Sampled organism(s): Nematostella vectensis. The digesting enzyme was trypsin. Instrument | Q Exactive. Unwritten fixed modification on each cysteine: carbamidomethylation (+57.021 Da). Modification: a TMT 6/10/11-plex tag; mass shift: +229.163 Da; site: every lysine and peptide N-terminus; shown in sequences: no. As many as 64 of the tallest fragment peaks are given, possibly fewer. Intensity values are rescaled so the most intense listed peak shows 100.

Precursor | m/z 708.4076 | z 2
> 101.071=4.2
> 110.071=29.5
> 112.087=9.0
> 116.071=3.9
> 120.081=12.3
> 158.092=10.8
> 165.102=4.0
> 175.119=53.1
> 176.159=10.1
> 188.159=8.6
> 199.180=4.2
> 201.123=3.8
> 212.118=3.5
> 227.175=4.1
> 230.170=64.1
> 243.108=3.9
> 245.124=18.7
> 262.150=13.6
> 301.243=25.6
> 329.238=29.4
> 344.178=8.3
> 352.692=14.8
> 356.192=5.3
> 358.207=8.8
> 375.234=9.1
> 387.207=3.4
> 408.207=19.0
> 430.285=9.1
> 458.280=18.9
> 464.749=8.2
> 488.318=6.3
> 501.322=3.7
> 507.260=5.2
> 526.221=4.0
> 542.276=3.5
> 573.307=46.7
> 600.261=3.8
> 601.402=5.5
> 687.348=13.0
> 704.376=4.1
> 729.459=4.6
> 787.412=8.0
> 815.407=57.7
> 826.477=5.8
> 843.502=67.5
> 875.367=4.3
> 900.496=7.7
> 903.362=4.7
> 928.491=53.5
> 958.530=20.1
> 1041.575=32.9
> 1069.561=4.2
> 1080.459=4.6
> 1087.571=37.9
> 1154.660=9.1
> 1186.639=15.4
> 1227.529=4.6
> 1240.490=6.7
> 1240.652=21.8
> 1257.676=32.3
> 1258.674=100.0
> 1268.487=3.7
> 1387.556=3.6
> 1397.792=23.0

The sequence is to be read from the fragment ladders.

Charge 2+ and m/z 708.4076 put the neutral mass of the precursor at 1414.801 Da.

y series, C-terminal end first, starting from the mass of water plus a proton (19.018):
y1 175.119: +156.101 = R
y2 262.150: +87.031 = S
y3 375.234: +113.084 = L/I
y4 488.318: +113.084 = L/I
y5 601.402: +113.084 = L/I
y6 729.459: +128.057 = Q
y7 843.502: +114.043 = N
y8 958.530: +115.028 = D
y9 1087.571: +129.041 = E
MH+ - last y ion: 328.24 = V with the terminal +229.16

b series, reading in from the N-terminus, initial value a proton (1.007):
b1 329.238: +328.231 = V with the terminal +229.16
b2 458.280: +129.042 = E
b3 573.307: +115.027 = D
b4 687.348: +114.041 = N
b5 815.407: +128.059 = Q
b6 928.491: +113.084 = L/I
b7 1041.575: +113.084 = L/I
b8 1154.660: +113.085 = L/I
The whole peptide (MH+ - H2O) lies 243.14 above the last b ion, matching a gap that may be R + S (this step gives no order)

Match = VEDNQLIISR, mass (calc.) = 1414.798 Da. Caveat: nothing in these steps tells L from I.

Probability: 99%
Assigned peaks: 101.071 = immonium Q | 112.087 = immonium R-NH3 | 158.092 = y1-NH3+ | 175.119 = y1+ | 199.180 = LI-CO internal | 201.123 = IS internal | 227.175 = LI internal | 230.170 = tag ion | 243.108 = NQ internal | 245.124 = y2-NH3+ | 262.150 = y2+ | 301.243 = a1+ | 329.238 = b1+ | 356.192 = NQL internal | 358.207 = y3-NH3+ | 375.234 = y3+ | 430.285 = a2+ | 458.280 = b2+ | 488.318 = y4+ | 573.307 = b3+ | 601.402 = y5+ | 687.348 = b4+ | 729.459 = y6+ | 787.412 = a5+ | 815.407 = b5+ | 826.477 = y7-NH3+ | 843.502 = y7+ | 900.496 = a6+ | 928.491 = b6+ | 958.530 = y8+ | 1041.575 = b7+ | 1069.561 = y9-H2O+ | 1087.571 = y9+ | 1154.660 = b8+